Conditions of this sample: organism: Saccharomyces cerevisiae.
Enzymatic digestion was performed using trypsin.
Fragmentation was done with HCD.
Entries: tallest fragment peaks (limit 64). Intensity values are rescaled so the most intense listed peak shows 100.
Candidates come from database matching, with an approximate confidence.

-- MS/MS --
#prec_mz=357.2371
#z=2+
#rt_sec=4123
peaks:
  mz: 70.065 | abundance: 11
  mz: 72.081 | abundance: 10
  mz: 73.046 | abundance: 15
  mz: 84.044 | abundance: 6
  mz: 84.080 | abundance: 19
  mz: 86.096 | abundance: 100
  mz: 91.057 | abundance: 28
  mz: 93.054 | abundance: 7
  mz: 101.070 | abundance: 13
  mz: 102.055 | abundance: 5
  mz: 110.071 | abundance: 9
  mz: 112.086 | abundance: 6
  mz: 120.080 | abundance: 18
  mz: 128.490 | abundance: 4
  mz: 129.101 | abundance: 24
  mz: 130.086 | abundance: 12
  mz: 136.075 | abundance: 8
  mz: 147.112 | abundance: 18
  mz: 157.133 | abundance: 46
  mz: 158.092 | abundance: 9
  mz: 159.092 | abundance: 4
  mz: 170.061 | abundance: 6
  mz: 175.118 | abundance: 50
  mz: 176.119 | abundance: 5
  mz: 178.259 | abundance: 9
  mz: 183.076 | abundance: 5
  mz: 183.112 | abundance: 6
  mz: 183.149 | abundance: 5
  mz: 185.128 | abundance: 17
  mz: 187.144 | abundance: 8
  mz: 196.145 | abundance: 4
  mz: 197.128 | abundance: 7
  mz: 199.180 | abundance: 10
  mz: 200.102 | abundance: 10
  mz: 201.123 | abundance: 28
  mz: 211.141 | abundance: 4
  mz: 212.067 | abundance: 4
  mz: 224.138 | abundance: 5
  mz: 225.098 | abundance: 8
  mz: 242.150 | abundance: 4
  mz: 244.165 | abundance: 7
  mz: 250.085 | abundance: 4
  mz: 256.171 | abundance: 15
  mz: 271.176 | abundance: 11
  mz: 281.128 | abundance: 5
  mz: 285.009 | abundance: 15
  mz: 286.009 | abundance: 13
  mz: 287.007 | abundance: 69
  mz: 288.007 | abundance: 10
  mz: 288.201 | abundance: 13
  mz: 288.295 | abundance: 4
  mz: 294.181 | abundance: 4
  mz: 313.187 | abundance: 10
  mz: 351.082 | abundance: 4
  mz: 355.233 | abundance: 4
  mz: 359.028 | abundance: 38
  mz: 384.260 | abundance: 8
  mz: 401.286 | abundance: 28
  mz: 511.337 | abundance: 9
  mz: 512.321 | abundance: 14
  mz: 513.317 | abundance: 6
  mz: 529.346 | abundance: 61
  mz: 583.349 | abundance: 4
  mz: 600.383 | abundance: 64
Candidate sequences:
1. IAGALLR - 50%
2. LAGALLR - 50%
Observed mass: 712.460 Da
Annotation (best match): imm(L/I) (86.096) | y6 (600.383) | y5 (529.346) | y1 (175.118) | a2 (157.133) | y3 (401.286) | b2 (185.128) | y5-NH3 (512.321) | y2 (288.201) | y2-NH3 (271.176) | b4 (313.187) | internal AGA (200.102) | y1-NH3 (158.092) | y3-NH3 (384.260) | imm(R-NH3) (112.086) | b3-H2O (224.138) | y1 M+1 (176.119) | internal GALL (355.233) | b3 (242.150) | y6-NH3 (583.349)